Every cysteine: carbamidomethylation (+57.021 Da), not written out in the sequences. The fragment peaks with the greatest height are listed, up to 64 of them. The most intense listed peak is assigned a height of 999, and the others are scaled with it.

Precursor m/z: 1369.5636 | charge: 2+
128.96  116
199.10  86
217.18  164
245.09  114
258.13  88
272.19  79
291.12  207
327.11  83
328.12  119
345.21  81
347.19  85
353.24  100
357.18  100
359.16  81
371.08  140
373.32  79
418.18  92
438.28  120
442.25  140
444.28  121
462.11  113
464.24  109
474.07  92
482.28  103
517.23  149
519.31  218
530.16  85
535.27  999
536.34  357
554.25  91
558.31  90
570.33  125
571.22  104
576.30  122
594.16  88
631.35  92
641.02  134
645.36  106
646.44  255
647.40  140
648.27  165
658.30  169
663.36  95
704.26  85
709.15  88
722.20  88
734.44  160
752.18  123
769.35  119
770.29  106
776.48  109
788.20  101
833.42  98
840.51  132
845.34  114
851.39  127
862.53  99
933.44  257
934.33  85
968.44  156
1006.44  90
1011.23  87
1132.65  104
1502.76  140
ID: SGDSDQTDEDGEPGSEAQAQAQPFGSK
Conf.: 90%
Modifications: none
Monoisotopic mass: 2737.1223 Da
From protein: Melanophilin (MLPH, Q9BV36)
Protein positions: 159-185
Measured neutral mass: 2737.113 Da
Ions assigned:
291.12: y3
438.28: y4
535.27: y5
663.36: y6
734.44: y7
862.53: y8
933.44: y9
1132.65: y11
1502.76: y15
347.19: b4
462.11: b5
645.36: y6-H2O
788.20: b8-H2O
536.34: y5 iso1
934.33: y9 iso1

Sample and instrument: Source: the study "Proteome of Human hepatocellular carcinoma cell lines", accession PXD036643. The sample material stems from Homo sapiens. Sample conditions: run type: fraction series; strain: HCCLM3; material: cultured cells; health: hepatocellular carcinoma; medium: DMEM with 10% fetal bovine serum; extract: whole-cell lysate tryptic peptides, high-pH reversed-phase fractionated; fraction: 1. Digestion of the proteins employed trypsin. Which instrument and fragmentation? Q Exactive HF and HCD. Expect fragment mass errors of up to 0.5 m/z.